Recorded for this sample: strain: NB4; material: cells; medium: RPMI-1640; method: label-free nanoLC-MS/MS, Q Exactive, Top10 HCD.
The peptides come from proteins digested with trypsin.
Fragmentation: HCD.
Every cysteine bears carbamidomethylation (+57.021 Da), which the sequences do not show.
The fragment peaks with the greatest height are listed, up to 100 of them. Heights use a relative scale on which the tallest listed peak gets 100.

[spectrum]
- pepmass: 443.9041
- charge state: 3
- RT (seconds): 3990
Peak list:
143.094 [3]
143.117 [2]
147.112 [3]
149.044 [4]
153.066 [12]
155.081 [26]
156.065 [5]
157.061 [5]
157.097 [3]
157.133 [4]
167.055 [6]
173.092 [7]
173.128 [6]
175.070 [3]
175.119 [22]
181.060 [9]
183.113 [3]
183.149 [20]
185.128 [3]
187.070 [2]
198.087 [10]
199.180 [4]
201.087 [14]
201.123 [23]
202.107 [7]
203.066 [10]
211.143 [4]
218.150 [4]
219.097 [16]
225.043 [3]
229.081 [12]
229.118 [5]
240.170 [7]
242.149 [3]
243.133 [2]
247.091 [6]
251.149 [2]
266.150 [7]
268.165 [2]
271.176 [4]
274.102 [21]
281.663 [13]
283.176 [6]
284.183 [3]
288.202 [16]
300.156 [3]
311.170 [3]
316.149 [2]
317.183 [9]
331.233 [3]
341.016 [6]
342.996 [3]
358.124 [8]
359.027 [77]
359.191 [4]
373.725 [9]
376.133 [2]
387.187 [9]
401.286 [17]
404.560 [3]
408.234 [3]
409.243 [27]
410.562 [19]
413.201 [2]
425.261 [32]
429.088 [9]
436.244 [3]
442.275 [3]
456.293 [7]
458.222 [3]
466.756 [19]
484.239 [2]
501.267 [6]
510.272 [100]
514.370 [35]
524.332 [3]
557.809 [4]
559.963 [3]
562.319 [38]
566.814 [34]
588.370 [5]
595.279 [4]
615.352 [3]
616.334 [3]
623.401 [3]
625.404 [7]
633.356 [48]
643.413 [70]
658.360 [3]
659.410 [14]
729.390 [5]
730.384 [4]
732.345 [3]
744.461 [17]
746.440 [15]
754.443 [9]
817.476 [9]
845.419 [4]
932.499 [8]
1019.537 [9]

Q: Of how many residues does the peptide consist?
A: The peptide has 12 residues.

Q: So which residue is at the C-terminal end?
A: Arginine (R)

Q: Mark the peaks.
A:
AL-CO internal	157.133
IS-CO internal	173.128
SD-CO internal	175.070
y(1)	175.119
IS-H2O internal	183.113
PI-CO internal	183.149
AL internal	185.128
DA internal	187.070
b(2)	198.087
IS internal	201.123
SD internal	203.066
PI internal	211.143
HL internal	251.149
y(2)-NH3	271.176
SDA internal	274.102
y(4)(2+)	281.663
a(3)	283.176
y(2)	288.202
DAL internal	300.156
b(3)	311.170
ISD internal	316.149
y(5)(2+)	317.183
y(6)(2+)	373.725
ISDA internal	387.187
y(3)-NH3	408.234
y(7)(2+)	409.243
y(11)(3+)	410.562
PISD internal	413.201
y(3)	425.261
y(8)(2+)	466.756
PISDA internal	484.239
y(9)-H2O(2+)	501.267
y(9)(2+)	510.272
y(10)-H2O(2+)	557.809
y(4)	562.319
y(10)(2+)	566.814
y(5)-NH3	616.334
y(5)	633.356
y(6)	746.440
y(7)	817.476
y(8)	932.499
y(9)	1019.537

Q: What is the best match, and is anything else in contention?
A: (+43.01)-GPISDALAHHLR
Confidence in the match: near certain